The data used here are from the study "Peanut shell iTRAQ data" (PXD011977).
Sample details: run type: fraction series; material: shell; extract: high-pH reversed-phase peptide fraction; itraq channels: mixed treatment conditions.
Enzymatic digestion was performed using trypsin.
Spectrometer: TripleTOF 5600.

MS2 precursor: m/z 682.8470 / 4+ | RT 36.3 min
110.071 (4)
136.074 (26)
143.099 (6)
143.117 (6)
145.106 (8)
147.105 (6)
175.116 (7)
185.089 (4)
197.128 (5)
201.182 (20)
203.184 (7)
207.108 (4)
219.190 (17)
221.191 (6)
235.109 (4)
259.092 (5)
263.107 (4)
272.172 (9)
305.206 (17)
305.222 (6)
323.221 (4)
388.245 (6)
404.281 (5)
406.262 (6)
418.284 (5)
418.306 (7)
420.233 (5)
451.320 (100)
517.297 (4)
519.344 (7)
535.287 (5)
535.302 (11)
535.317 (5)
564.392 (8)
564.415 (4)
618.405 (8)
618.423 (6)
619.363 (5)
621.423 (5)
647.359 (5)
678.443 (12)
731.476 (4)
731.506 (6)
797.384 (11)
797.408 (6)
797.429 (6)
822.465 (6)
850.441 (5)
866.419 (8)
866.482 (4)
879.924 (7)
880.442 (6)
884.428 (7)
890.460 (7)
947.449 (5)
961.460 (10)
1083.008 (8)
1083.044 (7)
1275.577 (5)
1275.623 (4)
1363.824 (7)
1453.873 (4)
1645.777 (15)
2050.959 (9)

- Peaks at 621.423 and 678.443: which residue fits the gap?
  Difference 57.020, in line with glycine (G) (residue mass 57.021).

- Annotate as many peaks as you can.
  immonium Y = 136.074 | SF internal = 235.109 | b1 = 406.262 | y1 = 451.320 | b2-H2O = 517.297 | b2 = 535.302 | y2 = 564.392 | y3 = 621.423 | y4 = 678.443 | b4 = 797.408 | b5-H2O = 866.419 | b12++ = 879.924 | b5 = 884.428 | b13++ = 961.460 | b16++ = 1083.008 | b8 = 1275.577 | b11 = 1645.777 | b14 = 2050.959

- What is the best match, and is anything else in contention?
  {"(itraq8)-TEFDSFEDVRDLYEGGIK(itraq8)": 0.99}

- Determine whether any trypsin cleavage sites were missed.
  The number of missed sites is 1: after R10.

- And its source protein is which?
  Lipoxygenase (Ahy_A09g045482, A0A445BMH6), residues 308 to 325.

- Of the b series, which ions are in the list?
  b1, b2, b4, b5, b8, b11, b12, b13, b14 and b16.